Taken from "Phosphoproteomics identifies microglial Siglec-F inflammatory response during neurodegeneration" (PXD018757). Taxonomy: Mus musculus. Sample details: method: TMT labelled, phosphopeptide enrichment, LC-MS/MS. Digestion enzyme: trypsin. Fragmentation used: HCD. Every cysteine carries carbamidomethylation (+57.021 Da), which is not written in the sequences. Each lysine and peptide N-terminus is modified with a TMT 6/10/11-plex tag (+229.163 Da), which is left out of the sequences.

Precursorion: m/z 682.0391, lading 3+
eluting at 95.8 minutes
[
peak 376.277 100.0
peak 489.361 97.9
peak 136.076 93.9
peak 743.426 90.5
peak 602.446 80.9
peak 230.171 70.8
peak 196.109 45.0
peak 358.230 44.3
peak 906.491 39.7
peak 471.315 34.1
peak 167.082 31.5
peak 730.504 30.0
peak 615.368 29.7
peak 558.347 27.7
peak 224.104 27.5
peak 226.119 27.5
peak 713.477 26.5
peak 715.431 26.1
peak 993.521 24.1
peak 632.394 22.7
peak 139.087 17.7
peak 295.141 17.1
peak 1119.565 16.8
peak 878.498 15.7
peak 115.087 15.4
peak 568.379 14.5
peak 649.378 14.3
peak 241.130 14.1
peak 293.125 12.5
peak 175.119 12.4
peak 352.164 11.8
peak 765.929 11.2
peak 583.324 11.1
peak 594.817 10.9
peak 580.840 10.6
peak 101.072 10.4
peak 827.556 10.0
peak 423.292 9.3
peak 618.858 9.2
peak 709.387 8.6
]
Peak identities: 101.072 imm(Q); 136.076 imm(Y); 226.119 internal-PQ; 230.171 tag ion; 358.230 b1; 376.277 y1; 471.315 b2; 489.361 y2; 558.347 b3; 602.446 y3; 615.368 b4; 649.378 precursor-H3PO4+++; 713.477 y4-NH3; 715.431 a5; 730.504 y4; 743.426 b5; 827.556 y5; 878.498 a6; 906.491 b6; 993.521 b7; 1119.565 b9-H3PO4
Candidate: QISGQYSGS[+79.9663]PQLLK
Confidence: 0.98
Modified residues: phosphorylation on S9
Calculated monoisotopic mass: 2043.0808 Da
Mass error: +7.2 ppm
Explained intensity: 74%
Bonds covered: 12 of 13
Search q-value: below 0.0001
Protein match: Dedicator of cytokinesis protein 7 (Dock7, Q8R1A4)
Species: Mus musculus